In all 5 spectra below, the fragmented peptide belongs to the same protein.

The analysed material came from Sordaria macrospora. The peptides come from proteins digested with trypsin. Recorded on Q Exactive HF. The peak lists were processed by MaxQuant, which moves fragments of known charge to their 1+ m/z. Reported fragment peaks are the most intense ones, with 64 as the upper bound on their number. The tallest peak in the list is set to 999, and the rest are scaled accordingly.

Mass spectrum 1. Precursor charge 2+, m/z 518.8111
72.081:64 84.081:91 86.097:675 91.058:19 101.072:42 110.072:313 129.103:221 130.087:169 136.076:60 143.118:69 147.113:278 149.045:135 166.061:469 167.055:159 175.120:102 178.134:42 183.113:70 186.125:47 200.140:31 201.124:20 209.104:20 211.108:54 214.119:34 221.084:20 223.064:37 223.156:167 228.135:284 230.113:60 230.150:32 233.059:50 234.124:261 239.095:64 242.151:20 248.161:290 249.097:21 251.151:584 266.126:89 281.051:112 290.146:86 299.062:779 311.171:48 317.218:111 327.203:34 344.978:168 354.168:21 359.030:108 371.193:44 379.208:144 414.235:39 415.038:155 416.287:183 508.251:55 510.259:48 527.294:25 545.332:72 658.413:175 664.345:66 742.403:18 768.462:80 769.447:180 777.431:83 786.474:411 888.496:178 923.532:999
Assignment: IHQLEVGIK
P(correct): 99%
Next best: none found
Labelled peaks: immonium V 72.081; immonium K-NH3 84.081; immonium L/I 86.097; immonium Q 101.072; immonium H 110.072; y1-H2O 129.103; y1-NH3 130.087; y1 147.113; a2 223.156; int QL 242.151; b2 251.151; int HQ 266.126; b5 2+ 311.171; y3 317.218; int QLE 371.193; b3 379.208; y4 416.287; int HQLE 508.251; y5 545.332; y6 658.413; y7-H2O 768.462; y7-NH3 769.447; b7 777.431; y7 786.474; y8 923.532

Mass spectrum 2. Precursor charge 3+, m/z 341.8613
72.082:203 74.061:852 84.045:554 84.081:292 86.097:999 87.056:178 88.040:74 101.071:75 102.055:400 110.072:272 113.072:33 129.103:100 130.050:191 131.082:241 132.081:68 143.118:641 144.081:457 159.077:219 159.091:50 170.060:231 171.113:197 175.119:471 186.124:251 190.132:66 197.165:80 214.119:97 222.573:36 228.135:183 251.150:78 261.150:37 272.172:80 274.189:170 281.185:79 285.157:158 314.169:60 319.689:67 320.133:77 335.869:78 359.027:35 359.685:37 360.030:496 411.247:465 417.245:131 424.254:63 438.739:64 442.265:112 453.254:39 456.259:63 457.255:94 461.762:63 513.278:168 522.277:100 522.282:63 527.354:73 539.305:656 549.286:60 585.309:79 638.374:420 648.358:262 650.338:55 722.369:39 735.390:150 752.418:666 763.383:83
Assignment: TGLNVQHVR
P(correct): 99%
Next best: none found
Labelled peaks: immonium V 72.082; a1 74.061; immonium Q-NH3 84.045; immonium L/I 86.097; immonium N 87.056; immonium Q 101.071; immonium H 110.072; a2 131.082; int GL-CO 143.118; b2 159.077; int GL 171.113; y1 175.119; int NV-CO 186.124; int NV 214.119; int LN 228.135; y2 274.189; int GLN 285.157; y5 2+ 319.689; y3 411.247; y8-NH3 2+ 453.254; y8 2+ 461.762; y4-NH3 522.277; y4 539.305; y5 638.374; y6-NH3 735.390; y6 752.418

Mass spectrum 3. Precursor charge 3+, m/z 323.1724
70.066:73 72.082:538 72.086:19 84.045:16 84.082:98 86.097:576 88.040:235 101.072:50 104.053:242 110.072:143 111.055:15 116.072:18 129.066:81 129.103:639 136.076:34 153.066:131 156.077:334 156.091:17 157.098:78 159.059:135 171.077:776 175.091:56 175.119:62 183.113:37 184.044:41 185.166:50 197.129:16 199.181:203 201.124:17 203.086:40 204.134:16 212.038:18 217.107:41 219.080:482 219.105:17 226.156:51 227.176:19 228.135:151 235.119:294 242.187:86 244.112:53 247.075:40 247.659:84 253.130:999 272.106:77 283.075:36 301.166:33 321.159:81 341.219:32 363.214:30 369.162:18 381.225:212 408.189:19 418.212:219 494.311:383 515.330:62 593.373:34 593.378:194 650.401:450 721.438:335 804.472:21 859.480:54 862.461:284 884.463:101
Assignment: DMAGVLKPH
P(correct): 99%
Next best: none found
Labelled peaks: immonium P 70.066; immonium V 72.082; immonium K-NH3 84.082; immonium L/I 86.097; a1 88.040; int AG-CO 101.072; immonium M 104.053; immonium H 110.072; int AG 129.066; int GV-CO 129.103; y1 156.077; int GV 157.098; int MA-CO 175.091; int MA 203.086; a2 219.080; int KP 226.156; int AGV 228.135; y2-H2O 235.119; int LK 242.187; b2 247.075; y4 2+ 247.659; y2 253.130; int AGVL 341.219; y3-H2O 363.214; y3 381.225; y4 494.311; y5 593.378; y6 650.401; y7 721.438

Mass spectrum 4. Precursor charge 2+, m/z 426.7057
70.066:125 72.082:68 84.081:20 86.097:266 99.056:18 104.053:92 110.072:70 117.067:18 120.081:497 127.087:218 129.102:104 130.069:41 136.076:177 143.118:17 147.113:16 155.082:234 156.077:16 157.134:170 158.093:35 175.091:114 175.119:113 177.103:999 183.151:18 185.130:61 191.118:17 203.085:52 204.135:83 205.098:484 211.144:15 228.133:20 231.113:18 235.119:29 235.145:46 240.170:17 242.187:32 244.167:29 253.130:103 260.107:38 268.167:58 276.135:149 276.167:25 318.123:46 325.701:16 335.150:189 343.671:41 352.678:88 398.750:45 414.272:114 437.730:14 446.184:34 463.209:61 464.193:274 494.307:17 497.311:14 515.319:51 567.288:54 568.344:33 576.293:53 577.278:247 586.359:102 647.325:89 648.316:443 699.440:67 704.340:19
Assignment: GFAIQ[Deamidated]C[Carbamidomethyl]R
P(correct): 99%
Next best: none found
Labelled peaks: immonium L/I 86.097; immonium F 120.081; int AI-CO 157.134; y1-NH3 158.093; y1 175.119; a2 177.103; int AI 185.130; b2 205.098; b3 276.135; y2-NH3 318.123; y2 335.150; y3-H2O 446.184; y3 464.193; y4 577.278; y5 648.316

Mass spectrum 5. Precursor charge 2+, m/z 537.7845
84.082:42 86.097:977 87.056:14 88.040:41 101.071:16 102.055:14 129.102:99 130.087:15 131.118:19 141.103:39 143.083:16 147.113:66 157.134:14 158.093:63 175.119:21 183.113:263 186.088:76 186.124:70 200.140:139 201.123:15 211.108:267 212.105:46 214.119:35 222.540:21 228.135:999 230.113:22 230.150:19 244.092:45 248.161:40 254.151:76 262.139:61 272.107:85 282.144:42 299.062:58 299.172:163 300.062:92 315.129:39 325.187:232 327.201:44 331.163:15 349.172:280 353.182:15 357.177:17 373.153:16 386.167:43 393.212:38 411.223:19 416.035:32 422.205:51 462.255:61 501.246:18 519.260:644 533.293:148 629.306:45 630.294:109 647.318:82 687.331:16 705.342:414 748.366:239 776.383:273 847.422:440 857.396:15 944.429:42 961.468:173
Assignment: INVTQPC[Propionamide]TK
P(correct): 90%
Next best: none found
Labelled peaks: immonium K-NH3 84.082; immonium L/I 86.097; immonium N 87.056; immonium Q 101.071; y1-H2O 129.102; y1-NH3 130.087; y1 147.113; int VT-H2O 183.113; int NV-CO 186.124; a2 200.140; int VT 201.123; b2-NH3 211.108; int TQ-H2O 212.105; int NV 214.119; b2 228.135; int TQ 230.113; y2-H2O 230.150; y2 248.161; int PC[Propionamide] 272.107; b3 327.201; int PC[Propionamide]T 373.153; b4-NH3 411.223; y3 422.205; y4-H2O 501.246; y4 519.260; y5-H2O 629.306; y5-NH3 630.294; y5 647.318; y6 748.366; y7 847.422; y8 961.468

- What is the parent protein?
  Pyruvate carboxylase (SMACR_05967, A0A8S8ZUM7).

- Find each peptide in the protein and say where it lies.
  GFAIQCR (358-364), INVTQPCTK (504-512), IHQLEVGIK (656-664), DMAGVLKPH (714-722), TGLNVQHVR (796-804).

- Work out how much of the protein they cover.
  43 out of 1153 residues (4%).